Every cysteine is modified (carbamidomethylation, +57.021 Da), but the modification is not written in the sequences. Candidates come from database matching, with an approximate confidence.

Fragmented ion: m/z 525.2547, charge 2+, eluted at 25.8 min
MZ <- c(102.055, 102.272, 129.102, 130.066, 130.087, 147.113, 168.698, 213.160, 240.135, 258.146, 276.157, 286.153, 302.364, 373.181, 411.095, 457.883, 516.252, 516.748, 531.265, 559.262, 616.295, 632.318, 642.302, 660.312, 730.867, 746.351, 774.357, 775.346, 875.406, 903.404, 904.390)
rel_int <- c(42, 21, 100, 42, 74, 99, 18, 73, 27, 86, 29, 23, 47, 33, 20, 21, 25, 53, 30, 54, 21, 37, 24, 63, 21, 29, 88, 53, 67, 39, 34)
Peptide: RESWTNEK [near certain, 99%]
Modifications: none
Formula: C44H68N14O16
Bond coverage: 6 of 7
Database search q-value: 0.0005
Protein: Large ribosomal subunit protein bL27m (MRP7, P12687)
Location: 232-239
Species: Saccharomyces cerevisiae
Residues the ladder does not order: R1-E2
Ion assignments:
y(1)-H2O	129.102
y(1)	147.113
b(6)	774.357
y(2)-H2O	258.146
y(1)-NH3	130.087
a(7)	875.406
b(5)	660.312
b(4)	559.262
p-NH3 2+	516.748
immonium E	102.055
b(7)	903.404
a(5)	632.318
b(3)	373.181
y(2)	276.157
y(6)-H2O	746.351
p-H2O 2+	516.252
b(5)-H2O	642.302
b(2)	286.153

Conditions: Source organism: Saccharomyces cerevisiae. Recorded for this sample: material: isolated mitochondria; extract: digitonin-solubilised protein complexes, blue native gel slice; fraction: gel slice 113. Proteins were subjected to digestion with trypsin. Run on Orbitrap Exploris 480.